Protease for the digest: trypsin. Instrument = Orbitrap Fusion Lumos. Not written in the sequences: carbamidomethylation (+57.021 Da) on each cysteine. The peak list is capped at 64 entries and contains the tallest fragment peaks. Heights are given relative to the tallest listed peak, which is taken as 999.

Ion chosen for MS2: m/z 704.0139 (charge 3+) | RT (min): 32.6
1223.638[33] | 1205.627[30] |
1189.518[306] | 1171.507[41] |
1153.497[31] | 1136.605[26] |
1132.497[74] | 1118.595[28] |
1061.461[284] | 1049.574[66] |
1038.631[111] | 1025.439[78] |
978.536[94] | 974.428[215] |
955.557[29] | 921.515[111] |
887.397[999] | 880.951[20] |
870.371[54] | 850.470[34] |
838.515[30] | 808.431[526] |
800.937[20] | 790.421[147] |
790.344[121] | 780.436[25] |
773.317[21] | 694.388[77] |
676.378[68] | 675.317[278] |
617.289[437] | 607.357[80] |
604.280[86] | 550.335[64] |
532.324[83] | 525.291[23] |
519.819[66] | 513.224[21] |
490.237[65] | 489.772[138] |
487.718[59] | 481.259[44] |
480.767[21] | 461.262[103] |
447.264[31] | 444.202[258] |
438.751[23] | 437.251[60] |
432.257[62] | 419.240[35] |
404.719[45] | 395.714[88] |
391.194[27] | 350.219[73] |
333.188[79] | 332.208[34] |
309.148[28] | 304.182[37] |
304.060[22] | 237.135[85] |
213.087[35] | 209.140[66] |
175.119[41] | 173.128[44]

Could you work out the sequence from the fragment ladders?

Given a precursor m/z of 704.0139 and a charge of 3+, the neutral mass equals 2109.020 Da.

From the C-terminus, the y series, with water plus one proton (19.018) as its origin:
y1 175.119: +156.101 = R
y 490.237: +315.118 = a gap, perhaps E + W
y 604.280: +114.043 = N
y 675.317: +71.037 = A
y 790.344: +115.027 = D
y 887.397: +97.053 = P
y 974.428: +87.031 = S
y 1061.461: +87.033 = S
y 1132.497: +71.036 = A
y 1189.518: +57.021 = G
Final y -> MH+: 920.51 = residues left unassigned

From a start of one proton (1.007), the b ions read from the N-terminal end:
b2 237.135: +236.128 = a gap, perhaps H + V
b3 350.219: +113.084 = L/I
b4 437.251: +87.032 = S
b5 550.335: +113.084 = L/I
b6 607.357: +57.022 = G
b7 694.388: +87.031 = S
b8 808.431: +114.043 = N
b9 921.515: +113.084 = L/I
b10 978.536: +57.021 = G
b11 1049.574: +71.038 = A
b12 1136.605: +87.031 = S
b13 1223.638: +87.033 = S

Sequence with mass gaps: [236.128 Da]LSLGSNLGASSPDAN[315.118 Da]R. I and L are not distinguished.

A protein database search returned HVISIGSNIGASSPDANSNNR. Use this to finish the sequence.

Gap 236.128 -> HV (236.127)
Gap 315.118 -> SNN (315.118)
Calculated mass 2109.020 Da; observed 2109.020 Da.

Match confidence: very strong, 99%
Fragment annotation:
175.119,y1
209.140,a2
213.087,int(PD)
237.135,b2
304.182,b6^2+
332.208,b3-18
350.219,b3
395.714,b8-18^2+
404.719,b8^2+
419.240,b4-18
437.251,b4
444.202,y8^2+
461.262,b9^2+
480.767,b10-18^2+
481.259,b10-17^2+
487.718,y9^2+
489.772,b10^2+
490.237,y4
525.291,b11^2+
532.324,b5-18
550.335,b5
604.280,y5
607.357,b6
675.317,y6
676.378,b7-18
694.388,b7
773.317,y7-17
780.436,a8
790.344,y7
790.421,b8-18
808.431,b8
870.371,y8-17
887.397,y8
921.515,b9
974.428,y9
978.536,b10
1049.574,b11
1061.461,y10
1118.595,b12-18
1132.497,y11
1136.605,b12
1171.507,y12-18
1189.518,y12
1205.627,b13-18
1223.638,b13